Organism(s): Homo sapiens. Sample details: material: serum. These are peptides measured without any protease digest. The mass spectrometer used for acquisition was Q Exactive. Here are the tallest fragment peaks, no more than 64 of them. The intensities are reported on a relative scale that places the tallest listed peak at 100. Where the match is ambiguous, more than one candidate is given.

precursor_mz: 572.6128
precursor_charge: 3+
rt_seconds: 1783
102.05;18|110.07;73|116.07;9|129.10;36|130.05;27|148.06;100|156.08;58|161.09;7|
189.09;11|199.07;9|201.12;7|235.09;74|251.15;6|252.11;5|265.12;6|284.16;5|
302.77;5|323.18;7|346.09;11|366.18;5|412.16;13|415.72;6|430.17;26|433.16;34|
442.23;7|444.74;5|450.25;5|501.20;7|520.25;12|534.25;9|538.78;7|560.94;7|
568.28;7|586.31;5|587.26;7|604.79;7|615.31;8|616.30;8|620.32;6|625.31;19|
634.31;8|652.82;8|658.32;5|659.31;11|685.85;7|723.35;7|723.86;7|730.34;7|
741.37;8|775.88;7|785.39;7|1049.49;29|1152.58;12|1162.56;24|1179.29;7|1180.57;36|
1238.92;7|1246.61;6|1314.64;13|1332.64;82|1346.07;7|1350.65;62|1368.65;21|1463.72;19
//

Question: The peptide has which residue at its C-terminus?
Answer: Glutamate (E).

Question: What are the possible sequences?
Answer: EYHAKATEHLSTLSE
Reliability: very high, 99%

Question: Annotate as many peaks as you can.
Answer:
102.05	a1
110.07	immonium H
130.05	y1-18
148.06	y1
161.09	internal-ST-28
189.09	internal-ST
201.12	internal-LS
235.09	y2
251.15	internal-HL
265.12	a2
412.16	b3-18
430.17	b3
501.20	b4
534.25	b9^2
625.31	b11-18^2
634.31	b11^2
741.37	b13^2
775.88	b14-18^2
785.39	y14-17^2
1049.49	b9-18
1152.58	a10
1162.56	b10-18
1180.57	b10
1350.65	b12-18
1368.65	b12
1463.72	b13-18